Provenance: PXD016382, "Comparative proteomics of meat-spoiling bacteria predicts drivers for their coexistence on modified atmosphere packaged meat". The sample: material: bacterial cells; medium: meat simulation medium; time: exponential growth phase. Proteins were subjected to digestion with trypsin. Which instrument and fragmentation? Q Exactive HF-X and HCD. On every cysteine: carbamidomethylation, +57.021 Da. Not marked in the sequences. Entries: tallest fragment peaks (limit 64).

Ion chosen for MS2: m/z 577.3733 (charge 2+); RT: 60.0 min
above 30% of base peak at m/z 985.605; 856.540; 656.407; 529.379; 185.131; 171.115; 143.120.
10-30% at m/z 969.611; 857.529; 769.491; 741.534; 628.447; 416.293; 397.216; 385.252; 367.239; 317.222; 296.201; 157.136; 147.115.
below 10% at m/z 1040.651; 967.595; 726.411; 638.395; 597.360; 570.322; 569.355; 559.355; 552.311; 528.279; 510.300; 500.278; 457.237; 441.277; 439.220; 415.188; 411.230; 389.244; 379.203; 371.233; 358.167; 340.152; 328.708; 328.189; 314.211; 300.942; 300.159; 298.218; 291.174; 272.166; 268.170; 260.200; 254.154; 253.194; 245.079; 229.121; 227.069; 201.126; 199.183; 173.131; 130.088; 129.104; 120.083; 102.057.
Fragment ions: 147.115 [y1 +K] | 260.200 [y2 +L] | 389.244 [y3 +E] | 559.355 [y5 +GL] | 656.407 [y6 +P] | 328.708 [y6(2+)] | 769.491 [y7 +L] | 969.611 [y9 +IS] | 1040.651 [y10 +A] | 185.131 [b2 +LA] | 298.218 [b3 +I] | 385.252 [b4 +S] | 129.104 [y1-H2O] | 130.088 [y1-NH3] | 371.233 [y3-H2O] | 638.395 [y6-H2O] | 367.239 [b4-H2O] | 157.136 [a2] | 254.154 [internal AIS-H2O] | 268.170 [internal LPG] | 272.166 [internal AIS] | 296.201 [internal ISL-H2O] | 314.211 [internal ISL] | 397.216 [internal PGLE] | 510.300 [internal PGLEL] | 102.057 [imm(E)]
Assignment: LAISLPGLELK, probability 0.99
Molecular formula: C54H96N12O15
Error: +17.5 ppm
Protein match: Dihydroorotate dehydrogenase (pyrD, A0A5F0MBX5)
Residues: 4-14
Taxon: Carnobacterium divergens
Precursor neutral mass: 1152.732 Da
Order not fixed by the main ion series: G7-L8
Further peaks fit a co-eluting peptide: GIEDLVLVGIK (2+, m/z 578.36): 171.115 [b2] | 300.159 [b3] | 317.222 [y3] | 415.188 [b4] | 416.293 [y4] | 529.379 [y5] | 628.447 [y6] | 741.534 [y7] | 985.605 [y9]